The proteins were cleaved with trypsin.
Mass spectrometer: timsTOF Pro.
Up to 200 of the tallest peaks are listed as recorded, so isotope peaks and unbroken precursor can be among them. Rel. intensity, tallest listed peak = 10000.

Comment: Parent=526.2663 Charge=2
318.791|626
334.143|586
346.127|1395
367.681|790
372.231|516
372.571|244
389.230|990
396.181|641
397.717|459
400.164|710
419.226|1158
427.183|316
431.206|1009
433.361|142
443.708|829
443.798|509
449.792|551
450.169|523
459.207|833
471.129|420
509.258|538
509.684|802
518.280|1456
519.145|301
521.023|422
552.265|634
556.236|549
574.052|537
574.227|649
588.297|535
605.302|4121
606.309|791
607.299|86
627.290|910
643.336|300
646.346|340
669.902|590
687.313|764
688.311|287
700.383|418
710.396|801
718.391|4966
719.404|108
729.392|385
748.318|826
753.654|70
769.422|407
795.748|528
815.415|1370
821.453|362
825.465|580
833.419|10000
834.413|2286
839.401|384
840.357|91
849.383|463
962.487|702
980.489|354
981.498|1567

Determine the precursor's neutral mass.
It comes to 1050.518 Da, via (m/z − 1.00728) × 2.

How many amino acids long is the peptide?
9 residues long.

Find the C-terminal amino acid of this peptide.
It is lysine (K).

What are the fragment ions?
334.143 [b3] | 389.230 [y3] | 459.207 [int(LSEE)] | 518.280 [y4] | 605.302 [y5] | 606.309 [y5 M+1] | 700.383 [y6-H2O] | 718.391 [y6] | 815.415 [y7-H2O] | 833.419 [y7] | 962.487 [y8-H2O] | 980.489 [y8]

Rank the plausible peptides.
AFDLSEELK
Estimated confidence: firm, 99%
Close rivals: none

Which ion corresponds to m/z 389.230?
The identity of the m/z 389.230 peak is y3: the last 3 residues (ELK), charge 1+.